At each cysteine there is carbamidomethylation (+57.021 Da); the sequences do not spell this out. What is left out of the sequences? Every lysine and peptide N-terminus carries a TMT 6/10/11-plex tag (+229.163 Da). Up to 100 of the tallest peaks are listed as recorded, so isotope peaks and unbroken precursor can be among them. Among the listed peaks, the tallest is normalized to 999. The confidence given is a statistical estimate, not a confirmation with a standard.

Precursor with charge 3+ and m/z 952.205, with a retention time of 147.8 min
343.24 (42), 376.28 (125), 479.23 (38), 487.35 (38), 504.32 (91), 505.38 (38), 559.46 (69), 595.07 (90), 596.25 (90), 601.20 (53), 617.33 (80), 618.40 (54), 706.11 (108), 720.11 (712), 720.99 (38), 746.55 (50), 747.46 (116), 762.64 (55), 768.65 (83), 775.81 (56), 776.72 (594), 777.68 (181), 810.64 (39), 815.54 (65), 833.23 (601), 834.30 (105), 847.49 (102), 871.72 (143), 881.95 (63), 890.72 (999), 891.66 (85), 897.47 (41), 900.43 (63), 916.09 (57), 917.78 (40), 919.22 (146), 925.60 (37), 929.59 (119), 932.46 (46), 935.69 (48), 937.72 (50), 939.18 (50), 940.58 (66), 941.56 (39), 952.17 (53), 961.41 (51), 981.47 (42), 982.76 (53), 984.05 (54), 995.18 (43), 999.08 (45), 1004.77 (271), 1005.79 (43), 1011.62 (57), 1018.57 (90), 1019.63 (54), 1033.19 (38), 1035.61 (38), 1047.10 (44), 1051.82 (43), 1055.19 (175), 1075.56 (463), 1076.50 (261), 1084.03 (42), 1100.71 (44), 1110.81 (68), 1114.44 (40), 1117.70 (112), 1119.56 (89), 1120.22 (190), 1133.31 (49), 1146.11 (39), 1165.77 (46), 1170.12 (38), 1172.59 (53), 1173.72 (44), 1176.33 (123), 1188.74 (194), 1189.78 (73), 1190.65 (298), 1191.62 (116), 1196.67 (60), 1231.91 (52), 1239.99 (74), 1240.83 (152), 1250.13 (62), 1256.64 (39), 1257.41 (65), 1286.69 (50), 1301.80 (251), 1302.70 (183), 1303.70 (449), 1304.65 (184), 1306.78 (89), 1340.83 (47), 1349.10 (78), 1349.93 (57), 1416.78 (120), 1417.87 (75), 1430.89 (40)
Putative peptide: IFQESIGLAIHLLDGGNTEIQK - 99%
Modifications: only the fixed ones | Elemental formula: C123[13C]8H214N30[15N]2O38 | Calculated monoisotopic mass: 2853.6006 Da | Intensity explained: 65% | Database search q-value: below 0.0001 | Protein: Inositol 1,4,5-trisphosphate-gated calcium channel ITPR3 (ITPR3, Q14573) | Position in protein: 1749-1770 | Protein's organism: Homo sapiens | Observed mass: 2853.593 Da
Annotation:
343.24 → b1
376.28 → y1
487.35 → y2-17
504.32 → y2
505.38 → y2+i
617.33 → y3
720.11 → b11^2
746.55 → y4
747.46 → b4
768.65 → y12-18^2
776.72 → b12^2
833.23 → b13^2
847.49 → y5
890.72 → b14^2
919.22 → b15^2
929.59 → b6-18
1004.77 → b17^2
1018.57 → y7
1019.63 → y7+i
1075.56 → y8
1076.50 → y8+i
1117.70 → b8
1119.56 → b19^2 or y19^2
1172.59 → y9-18
1176.33 → b20^2
1188.74 → b9
1189.78 → b9+i
1190.65 → y9
1191.62 → y9+i
1286.69 → y10-17
1301.80 → b10
1302.70 → b10+i
1303.70 → y10
1304.65 → y10+i
1416.78 → y11
1417.87 → y11+i

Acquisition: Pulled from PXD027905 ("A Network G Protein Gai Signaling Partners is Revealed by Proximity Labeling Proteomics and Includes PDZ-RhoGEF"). The sample originates from Homo sapiens. Protease for the digest: trypsin. Spectra were recorded on Orbitrap Fusion using CID fragmentation. MS2 resolution: low (0.5 m/z tolerance).